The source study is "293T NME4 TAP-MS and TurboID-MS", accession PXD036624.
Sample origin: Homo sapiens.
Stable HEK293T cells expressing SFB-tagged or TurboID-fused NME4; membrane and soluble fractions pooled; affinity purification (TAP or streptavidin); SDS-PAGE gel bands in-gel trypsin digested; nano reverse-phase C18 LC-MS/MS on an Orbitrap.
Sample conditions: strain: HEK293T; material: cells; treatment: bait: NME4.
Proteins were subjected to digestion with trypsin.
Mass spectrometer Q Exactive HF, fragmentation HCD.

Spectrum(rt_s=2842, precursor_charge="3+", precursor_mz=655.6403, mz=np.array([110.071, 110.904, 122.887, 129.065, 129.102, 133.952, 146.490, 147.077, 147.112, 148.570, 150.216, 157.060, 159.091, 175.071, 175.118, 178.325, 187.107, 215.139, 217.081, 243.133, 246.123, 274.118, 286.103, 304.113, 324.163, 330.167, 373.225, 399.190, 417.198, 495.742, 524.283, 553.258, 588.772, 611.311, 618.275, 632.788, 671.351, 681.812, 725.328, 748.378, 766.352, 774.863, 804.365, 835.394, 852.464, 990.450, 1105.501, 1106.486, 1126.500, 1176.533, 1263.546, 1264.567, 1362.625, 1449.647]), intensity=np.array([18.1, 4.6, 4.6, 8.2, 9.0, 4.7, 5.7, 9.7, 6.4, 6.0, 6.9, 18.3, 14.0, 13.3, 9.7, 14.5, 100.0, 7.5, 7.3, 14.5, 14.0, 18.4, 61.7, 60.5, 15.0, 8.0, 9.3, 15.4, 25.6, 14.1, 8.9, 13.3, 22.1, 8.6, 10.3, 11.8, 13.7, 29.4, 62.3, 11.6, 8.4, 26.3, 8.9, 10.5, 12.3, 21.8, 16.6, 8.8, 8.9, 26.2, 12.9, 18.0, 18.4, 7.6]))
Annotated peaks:
mz,ion
110.071,immonium H
147.077,a2
157.060,b2-H2O
159.091,immonium W
175.071,b2
187.107,y2
215.139,EL-CO internal
217.081,SE internal
243.133,EL internal
246.123,SW-CO internal
274.118,SW internal
286.103,b3-H2O
304.113,b3
324.163,y3
330.167,SEL internal
399.190,b4-H2O
417.198,b4
495.742,y10^2+
524.283,y5
553.258,y11^2+
588.772,y12^2+
611.311,y6
681.812,y13^2+
725.328,y14^2+
748.378,y7
766.352,y15-NH3^2+
774.863,y15^2+
1105.501,y11
1176.533,y12
1362.625,y13
1449.647,y14
Ranked matches: {"SSELVSWADGGQHSSIHPA": "99%"}
Precursor mass error: -1.7 ppm
Matched intensity: 75%
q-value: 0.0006
Protein: Nucleoside diphosphate kinase, mitochondrial (NME4, O00746)
Species: Homo sapiens
Precursor neutral mass: 1963.899 Da
Termini: one end was not made by the enzyme